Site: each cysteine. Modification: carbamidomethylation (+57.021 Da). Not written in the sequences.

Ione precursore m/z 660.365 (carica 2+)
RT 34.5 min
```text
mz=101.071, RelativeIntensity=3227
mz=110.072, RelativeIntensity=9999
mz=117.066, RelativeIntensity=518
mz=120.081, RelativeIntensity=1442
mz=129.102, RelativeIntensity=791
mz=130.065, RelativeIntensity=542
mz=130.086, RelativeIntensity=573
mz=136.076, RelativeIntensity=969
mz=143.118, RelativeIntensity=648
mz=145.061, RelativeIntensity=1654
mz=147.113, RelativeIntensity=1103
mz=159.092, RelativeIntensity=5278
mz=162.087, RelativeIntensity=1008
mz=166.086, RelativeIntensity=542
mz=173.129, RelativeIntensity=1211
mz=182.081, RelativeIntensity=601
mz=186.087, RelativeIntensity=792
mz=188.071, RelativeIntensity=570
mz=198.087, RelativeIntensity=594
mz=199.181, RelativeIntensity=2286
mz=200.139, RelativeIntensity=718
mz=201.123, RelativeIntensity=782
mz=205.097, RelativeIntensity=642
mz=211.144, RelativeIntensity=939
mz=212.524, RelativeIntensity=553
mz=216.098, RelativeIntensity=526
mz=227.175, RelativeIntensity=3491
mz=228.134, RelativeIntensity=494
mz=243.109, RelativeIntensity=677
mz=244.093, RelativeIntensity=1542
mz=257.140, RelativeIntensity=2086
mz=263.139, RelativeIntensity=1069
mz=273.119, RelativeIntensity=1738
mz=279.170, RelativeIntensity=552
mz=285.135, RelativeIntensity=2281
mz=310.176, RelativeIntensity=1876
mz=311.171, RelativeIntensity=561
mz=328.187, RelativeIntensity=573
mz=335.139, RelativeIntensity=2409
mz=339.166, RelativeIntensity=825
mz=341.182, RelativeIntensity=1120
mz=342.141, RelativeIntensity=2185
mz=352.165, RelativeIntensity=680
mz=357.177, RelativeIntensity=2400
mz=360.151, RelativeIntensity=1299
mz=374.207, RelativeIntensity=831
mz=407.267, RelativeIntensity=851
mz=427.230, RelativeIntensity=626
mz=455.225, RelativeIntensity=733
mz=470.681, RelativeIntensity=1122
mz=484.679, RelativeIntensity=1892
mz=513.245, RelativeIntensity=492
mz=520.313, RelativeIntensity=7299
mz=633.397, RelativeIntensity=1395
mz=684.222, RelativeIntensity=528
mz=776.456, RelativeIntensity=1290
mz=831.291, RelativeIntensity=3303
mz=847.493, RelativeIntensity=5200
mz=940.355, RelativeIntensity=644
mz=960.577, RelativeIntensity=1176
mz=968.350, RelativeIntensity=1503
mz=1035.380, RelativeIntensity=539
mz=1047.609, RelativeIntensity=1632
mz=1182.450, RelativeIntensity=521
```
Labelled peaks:
147.11 → y1
310.18 → y2
520.31 → y4
633.40 → y5
776.46 → y6
847.49 → y7
960.58 → y8
1047.61 → y9
145.06 → b2
273.12 → b3
360.15 → b4
129.10 → y1-H2O
130.09 → y1-NH3
342.14 → b4-H2O
455.23 → b5-H2O
117.07 → a2
328.19 → internal IAE(+14.02)
374.21 → internal PLY
101.07 → imm Q
136.08 → imm Y
Suggested sequence: SGQSIAE(+14.02)LPLYK
Reliability: 0.45
Competing matches: SGQSIAE(+14.02)IPLYK [0.45]
I/L variants: identical fragment masses.
Neutral mass: 1318.715 Da

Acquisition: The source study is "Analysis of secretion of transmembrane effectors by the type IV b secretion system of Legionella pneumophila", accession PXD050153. Species of origin: Legionella pneumophila. Proteolysis: trypsin. The mass spectrometer used was Q Exactive, with HCD as the fragmentation method.